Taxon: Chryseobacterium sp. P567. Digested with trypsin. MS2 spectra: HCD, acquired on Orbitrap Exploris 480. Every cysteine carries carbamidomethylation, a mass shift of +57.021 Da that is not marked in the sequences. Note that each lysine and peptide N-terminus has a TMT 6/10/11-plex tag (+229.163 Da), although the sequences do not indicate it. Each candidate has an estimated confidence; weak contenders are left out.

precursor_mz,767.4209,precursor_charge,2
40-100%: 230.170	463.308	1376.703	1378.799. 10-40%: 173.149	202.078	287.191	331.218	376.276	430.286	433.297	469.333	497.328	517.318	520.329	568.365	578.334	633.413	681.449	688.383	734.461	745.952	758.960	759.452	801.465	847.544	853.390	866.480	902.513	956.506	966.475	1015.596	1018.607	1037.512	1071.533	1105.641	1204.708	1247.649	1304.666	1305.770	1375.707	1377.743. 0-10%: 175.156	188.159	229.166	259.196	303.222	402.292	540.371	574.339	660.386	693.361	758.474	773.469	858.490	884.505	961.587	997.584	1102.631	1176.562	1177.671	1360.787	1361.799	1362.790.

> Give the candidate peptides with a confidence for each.
GPIALCDDSK
Confidence in the match: almost certain, 99%

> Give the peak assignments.
230.170 -> tag ion, 259.196 -> a1, 287.191 -> b1, 376.276 -> y1, 463.308 -> y2, 469.333 -> a3, 497.328 -> b3, 540.371 -> a4, 568.365 -> b4, 578.334 -> y3, 681.449 -> b5, 693.361 -> y4, 853.390 -> y5, 956.506 -> b7, 966.475 -> y6, 1037.512 -> y7, 1071.533 -> b8, 1247.649 -> y9
Probably co-isolated: TVSGNLTLSGK [z=2] - 430.286 -> b2, 433.297 -> y2, 517.318 -> b3, 520.329 -> y3, 574.339 -> b4, 633.413 -> y4, 688.383 -> b5, 734.461 -> y5, 801.465 -> b6, 847.544 -> y6, 902.513 -> b7, 961.587 -> y7, 1015.596 -> b8, 1018.607 -> y8, 1102.631 -> b9, 1105.641 -> y9, 1204.708 -> y10